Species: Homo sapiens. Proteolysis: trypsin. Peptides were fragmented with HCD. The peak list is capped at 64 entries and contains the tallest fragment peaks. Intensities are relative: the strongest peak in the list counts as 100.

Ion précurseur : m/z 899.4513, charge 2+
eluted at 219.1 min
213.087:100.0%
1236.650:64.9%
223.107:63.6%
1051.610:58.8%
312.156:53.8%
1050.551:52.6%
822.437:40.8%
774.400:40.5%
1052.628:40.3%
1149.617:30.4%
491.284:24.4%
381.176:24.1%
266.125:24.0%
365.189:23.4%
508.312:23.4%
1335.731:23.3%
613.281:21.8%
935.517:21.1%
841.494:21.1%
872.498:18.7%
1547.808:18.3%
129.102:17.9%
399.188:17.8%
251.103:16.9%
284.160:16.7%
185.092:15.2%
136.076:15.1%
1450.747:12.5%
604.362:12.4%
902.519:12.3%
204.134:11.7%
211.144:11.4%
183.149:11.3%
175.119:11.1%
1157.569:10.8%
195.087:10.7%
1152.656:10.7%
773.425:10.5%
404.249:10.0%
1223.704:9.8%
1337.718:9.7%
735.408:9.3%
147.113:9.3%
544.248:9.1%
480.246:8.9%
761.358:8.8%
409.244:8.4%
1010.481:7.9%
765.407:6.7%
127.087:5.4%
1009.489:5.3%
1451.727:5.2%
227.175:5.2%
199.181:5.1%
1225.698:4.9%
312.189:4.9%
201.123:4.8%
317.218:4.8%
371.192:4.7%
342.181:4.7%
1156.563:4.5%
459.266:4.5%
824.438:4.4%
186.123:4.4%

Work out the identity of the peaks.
[(147.11, "y(1) +K"), (204.13, "y(2) +G"), (317.22, "y(3) +L"), (404.25, "y(4) +S"), (491.28, "y(5) +S"), (604.36, "y(6) +L"), (735.41, "y(7) +M"), (822.44, "y(8) +S"), (935.52, "y(9) +I"), (1050.55, "y(10) +D"), (1149.62, "y(11) +V"), (1236.65, "y(12) +S"), (1335.73, "y(13) +V"), (1450.75, "y(14) +D"), (1547.81, "y(15) +P"), (774.40, "y(15)++"), (251.10, "b(2) +SY"), (129.10, "y(1)-H2O"), (186.12, "y(2)-H2O"), (223.11, "a(2)"), (185.09, "internal-PD-CO"), (201.12, "internal-IS"), (213.09, "internal-PD"), (312.16, "internal-PDV"), (399.19, "internal-PDVS"), (613.28, "internal-PDVSVD"), (136.08, "imm. Y")]

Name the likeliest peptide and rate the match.
SYPDVSVDISMLSSLGK
Estimated confidence: 99%

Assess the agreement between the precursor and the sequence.
Calculation gives m/z 899.4506, hence an error of +0.8 ppm.